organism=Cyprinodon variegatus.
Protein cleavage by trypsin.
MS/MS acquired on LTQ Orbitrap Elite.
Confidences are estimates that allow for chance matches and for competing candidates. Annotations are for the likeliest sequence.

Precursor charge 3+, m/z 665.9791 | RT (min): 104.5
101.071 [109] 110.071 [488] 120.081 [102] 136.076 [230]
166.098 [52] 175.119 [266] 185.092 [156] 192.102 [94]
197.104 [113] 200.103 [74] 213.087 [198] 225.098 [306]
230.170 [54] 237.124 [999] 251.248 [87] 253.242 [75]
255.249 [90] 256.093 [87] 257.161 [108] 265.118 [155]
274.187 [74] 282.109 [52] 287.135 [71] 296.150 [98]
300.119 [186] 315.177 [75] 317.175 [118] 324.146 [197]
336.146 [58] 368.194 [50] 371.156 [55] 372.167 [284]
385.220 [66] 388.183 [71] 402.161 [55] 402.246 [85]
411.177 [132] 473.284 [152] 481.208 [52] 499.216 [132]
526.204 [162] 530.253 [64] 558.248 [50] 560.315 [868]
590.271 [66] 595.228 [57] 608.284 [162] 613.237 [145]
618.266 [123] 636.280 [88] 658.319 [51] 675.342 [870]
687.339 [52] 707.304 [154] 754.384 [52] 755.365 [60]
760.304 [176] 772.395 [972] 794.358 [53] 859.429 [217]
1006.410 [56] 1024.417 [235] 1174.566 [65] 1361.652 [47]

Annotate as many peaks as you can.
y1 (175.12); y2 (274.19); y3 (402.25); y4 (473.28); y5 (560.32); y6 (675.34); y7 (772.40); y8 (859.43); y11 (1174.57); b2 (265.12); b4 (499.22); b5 (636.28); b8 (1024.42); y2-NH3 (257.16); y3-NH3 (385.22); y6-NH3 (658.32); y7-H2O (754.38); y7-NH3 (755.37); b4-H2O (481.21); b5-H2O (618.27); b8-H2O (1006.41); a2 (237.12); a5 (608.28); SP internal (185.09); SH-CO internal (197.10); AQ internal (200.10); PD internal (213.09); SH internal (225.10); SPD-H2O internal (282.11); SAQ internal (287.14); HW-CO internal (296.15); SPD internal (300.12); HW internal (324.15); PDSA internal (371.16); FSH internal (372.17); DSAQ internal (402.16); SHW internal (411.18); HWSD internal (526.20); FSHW internal (558.25); Imm-Q (101.07); Imm-H (110.07); Imm-F (120.08); Imm-Y (136.08)

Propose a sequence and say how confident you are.
TYFSHWSDLSPDSAQVR (confidence 0.99)

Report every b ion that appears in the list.
b2, b4, b5 and b8.